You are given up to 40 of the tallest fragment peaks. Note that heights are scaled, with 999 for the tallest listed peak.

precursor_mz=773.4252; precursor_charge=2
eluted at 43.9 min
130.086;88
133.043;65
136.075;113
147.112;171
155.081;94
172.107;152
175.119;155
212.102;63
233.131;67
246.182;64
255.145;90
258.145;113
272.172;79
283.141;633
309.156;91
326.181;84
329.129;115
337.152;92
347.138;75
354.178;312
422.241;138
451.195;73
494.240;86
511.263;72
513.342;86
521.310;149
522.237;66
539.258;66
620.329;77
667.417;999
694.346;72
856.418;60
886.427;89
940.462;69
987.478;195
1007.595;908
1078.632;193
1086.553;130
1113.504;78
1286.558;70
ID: GGAPGQAPGSVPGPGLVK
Confidence in the match: 0.90
PTMs: none | Formula: C68H112N20O21 | Error: +3.1 ppm | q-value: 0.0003 | Protein match: Dynactin subunit 1 (DCTN1, A0A6J2FEN6) | Neutral mass: 1544.836 Da | Residues the ladder does not order: G1-P4, G5-Q6, P8-V11, P12-G13, P14-L16
Fragment ions: y1 at 147.112 | y2 at 246.182 | y5 at 513.342 | y7 at 667.417 | y11 at 1007.595 | y12 at 1078.632 | b4 at 283.141 | b7 at 539.258 | y1-NH3 at 130.086 | b6-NH3 at 451.195 | b7-NH3 at 522.237 | a4 at 255.145 | a7 at 511.263 | internal PG at 155.081 | internal GPG at 212.102 | internal PGPG at 309.156 | internal APGQ at 354.178 | internal PGPGL at 422.241 | internal PGPGLV at 521.310

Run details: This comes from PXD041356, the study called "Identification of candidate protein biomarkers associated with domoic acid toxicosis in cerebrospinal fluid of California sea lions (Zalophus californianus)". The analysed material came from Zalophus californianus. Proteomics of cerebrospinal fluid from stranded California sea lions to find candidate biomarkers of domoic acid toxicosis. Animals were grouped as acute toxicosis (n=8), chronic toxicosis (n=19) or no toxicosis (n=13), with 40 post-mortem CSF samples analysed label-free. Recorded for this sample: material: cerebrospinal fluid; setting: stranded animals in rehabilitation, collected post-mortem. The peptides come from proteins digested with trypsin. Source instrument: Orbitrap Fusion Lumos.